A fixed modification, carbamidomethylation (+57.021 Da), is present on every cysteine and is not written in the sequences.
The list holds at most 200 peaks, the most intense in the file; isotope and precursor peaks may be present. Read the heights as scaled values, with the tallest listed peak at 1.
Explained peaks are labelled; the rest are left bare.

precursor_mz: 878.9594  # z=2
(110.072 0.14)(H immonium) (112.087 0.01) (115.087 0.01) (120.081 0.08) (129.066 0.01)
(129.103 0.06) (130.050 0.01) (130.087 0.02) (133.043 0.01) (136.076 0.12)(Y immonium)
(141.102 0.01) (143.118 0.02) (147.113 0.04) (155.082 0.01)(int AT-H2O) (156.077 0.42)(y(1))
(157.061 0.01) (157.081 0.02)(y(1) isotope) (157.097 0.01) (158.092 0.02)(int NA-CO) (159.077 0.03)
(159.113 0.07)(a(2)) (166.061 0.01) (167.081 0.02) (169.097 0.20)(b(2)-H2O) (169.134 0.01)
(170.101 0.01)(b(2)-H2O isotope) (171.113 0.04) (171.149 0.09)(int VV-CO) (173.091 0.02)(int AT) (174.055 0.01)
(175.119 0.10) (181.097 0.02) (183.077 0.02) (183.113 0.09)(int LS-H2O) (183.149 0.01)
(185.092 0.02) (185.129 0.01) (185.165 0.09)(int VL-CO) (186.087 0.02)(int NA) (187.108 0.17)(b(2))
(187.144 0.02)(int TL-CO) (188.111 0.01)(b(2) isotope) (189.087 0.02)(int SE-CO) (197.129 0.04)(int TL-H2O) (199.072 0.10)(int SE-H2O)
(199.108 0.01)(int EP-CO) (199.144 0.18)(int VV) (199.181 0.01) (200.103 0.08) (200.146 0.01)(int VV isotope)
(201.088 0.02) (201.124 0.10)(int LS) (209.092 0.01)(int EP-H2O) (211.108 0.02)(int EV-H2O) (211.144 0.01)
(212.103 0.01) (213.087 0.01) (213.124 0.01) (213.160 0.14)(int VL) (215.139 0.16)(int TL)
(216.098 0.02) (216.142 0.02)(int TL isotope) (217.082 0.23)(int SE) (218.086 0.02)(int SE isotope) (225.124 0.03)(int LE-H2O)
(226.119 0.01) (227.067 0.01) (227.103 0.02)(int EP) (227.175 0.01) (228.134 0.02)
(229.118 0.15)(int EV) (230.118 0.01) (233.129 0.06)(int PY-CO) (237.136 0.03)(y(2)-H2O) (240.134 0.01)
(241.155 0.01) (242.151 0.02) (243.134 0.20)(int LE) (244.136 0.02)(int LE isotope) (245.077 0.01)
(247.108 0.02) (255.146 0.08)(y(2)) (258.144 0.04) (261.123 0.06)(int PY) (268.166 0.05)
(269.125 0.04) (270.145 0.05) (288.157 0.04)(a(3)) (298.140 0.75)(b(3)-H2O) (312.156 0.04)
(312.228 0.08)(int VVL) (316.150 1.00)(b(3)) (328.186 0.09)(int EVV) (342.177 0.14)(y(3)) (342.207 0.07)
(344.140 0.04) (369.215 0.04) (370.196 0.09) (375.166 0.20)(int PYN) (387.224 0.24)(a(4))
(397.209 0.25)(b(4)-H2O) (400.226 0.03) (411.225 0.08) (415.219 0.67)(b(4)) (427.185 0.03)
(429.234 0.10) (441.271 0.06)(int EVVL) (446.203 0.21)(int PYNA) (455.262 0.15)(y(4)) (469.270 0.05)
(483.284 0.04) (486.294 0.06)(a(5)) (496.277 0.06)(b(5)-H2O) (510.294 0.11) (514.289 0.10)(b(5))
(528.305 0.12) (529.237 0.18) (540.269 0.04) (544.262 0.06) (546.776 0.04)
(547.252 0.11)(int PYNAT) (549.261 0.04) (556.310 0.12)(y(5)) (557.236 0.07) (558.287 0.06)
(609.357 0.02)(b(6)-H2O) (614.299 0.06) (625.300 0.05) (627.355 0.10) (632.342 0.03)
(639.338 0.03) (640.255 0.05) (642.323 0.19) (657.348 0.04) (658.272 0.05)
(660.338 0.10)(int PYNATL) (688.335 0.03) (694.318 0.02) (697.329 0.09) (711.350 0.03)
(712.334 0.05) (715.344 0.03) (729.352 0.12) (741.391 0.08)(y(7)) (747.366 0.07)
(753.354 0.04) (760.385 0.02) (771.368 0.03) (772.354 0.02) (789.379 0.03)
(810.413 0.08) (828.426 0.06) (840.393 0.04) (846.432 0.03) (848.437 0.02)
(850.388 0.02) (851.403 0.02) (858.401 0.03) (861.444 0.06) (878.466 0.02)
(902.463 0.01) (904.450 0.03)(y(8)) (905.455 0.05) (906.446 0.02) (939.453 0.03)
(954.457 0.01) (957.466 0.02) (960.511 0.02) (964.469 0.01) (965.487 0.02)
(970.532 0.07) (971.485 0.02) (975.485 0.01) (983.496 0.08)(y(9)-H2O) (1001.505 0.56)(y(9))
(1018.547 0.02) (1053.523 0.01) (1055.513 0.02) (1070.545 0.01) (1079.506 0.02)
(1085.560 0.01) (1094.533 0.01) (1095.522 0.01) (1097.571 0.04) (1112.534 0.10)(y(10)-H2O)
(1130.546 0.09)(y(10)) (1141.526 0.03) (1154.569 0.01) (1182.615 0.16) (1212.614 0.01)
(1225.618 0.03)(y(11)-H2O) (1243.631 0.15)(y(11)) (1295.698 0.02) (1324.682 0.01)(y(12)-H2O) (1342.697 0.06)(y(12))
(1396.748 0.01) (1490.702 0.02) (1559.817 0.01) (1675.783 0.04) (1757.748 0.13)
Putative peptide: VSEVVLEPYNATLSVH (secure)
PTMs: none; Chemical formula: C79H125N19O26; Calculated monoisotopic mass: 1755.9043 Da; Precursor mass error: -0.0 ppm; Explained intensity: 64%; Bond coverage: 13 of 15; Order not shown by the fragments: V1-S2, N10-A11

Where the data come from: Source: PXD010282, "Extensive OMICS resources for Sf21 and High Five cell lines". Organisms in this study: Spodoptera frugiperda and Trichoplusia ni. Recorded for this sample: strain: Sf21; material: cells; extract: tryptic peptides, high pH reversed-phase prefractionated; method: MaxQuant Andromeda peak list, HCD FTMS. The proteins were cleaved with trypsin. Fragment peaks have been charge-reduced to 1+ wherever their charge could be determined.